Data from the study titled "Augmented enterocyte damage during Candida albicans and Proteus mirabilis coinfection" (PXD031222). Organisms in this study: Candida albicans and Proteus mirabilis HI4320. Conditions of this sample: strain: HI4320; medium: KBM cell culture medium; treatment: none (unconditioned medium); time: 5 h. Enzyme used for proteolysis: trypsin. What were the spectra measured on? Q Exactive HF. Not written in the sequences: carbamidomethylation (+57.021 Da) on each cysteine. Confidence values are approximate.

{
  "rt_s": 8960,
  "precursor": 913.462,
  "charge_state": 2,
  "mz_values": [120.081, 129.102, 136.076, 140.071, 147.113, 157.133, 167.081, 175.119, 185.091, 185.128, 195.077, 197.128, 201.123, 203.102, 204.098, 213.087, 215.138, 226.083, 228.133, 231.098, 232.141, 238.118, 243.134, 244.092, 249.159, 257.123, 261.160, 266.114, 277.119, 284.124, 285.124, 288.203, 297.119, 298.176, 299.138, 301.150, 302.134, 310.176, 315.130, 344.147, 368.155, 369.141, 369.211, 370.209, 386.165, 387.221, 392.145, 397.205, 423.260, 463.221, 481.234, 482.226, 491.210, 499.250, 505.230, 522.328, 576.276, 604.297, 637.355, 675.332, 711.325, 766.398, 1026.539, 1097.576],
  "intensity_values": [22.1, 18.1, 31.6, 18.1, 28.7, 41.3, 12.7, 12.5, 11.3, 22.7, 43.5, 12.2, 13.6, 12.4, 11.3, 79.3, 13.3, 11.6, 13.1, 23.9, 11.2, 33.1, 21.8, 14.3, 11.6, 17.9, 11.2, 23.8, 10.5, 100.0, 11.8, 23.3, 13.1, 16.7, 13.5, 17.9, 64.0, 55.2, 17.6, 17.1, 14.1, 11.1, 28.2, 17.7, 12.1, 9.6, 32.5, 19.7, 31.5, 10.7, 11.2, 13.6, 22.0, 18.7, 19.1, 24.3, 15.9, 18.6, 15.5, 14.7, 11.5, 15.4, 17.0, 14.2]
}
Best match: ETAIENAALFEDVIYK (0.99)
Chemical formula: C83H128N18O28
Calculated mass: 1824.9145 Da
Matched intensity: 64%
From protein: Conjugal transfer protein (pilX8, B1VJ53)
Assigned peaks: [(147.113, "y1"), (310.176, "y2"), (423.260, "y3"), (522.328, "y4"), (637.355, "y5"), (766.398, "y6"), (1097.576, "y9"), (231.098, "b2"), (302.134, "b3"), (129.102, "y1-H2O"), (213.087, "b2-H2O"), (284.124, "b3-H2O"), (397.205, "b4-H2O"), (711.325, "b7-H2O"), (203.102, "a2"), (157.133, "internal-AI-CO"), (185.128, "internal-AI"), (215.138, "internal-IE-CO"), (226.083, "internal-EN-H2O"), (243.134, "internal-IE"), (244.092, "internal-EN"), (257.123, "internal-NAA"), (261.160, "internal-LF"), (277.119, "internal-FE"), (297.119, "internal-ENA-H2O"), (315.130, "internal-ENA"), (344.147, "internal-EDV"), (370.209, "internal-NAAL"), (386.165, "internal-ENAA"), (392.145, "internal-FED"), (491.210, "internal-FEDV"), (505.230, "internal-LFED"), (120.081, "imm F"), (136.076, "imm Y")]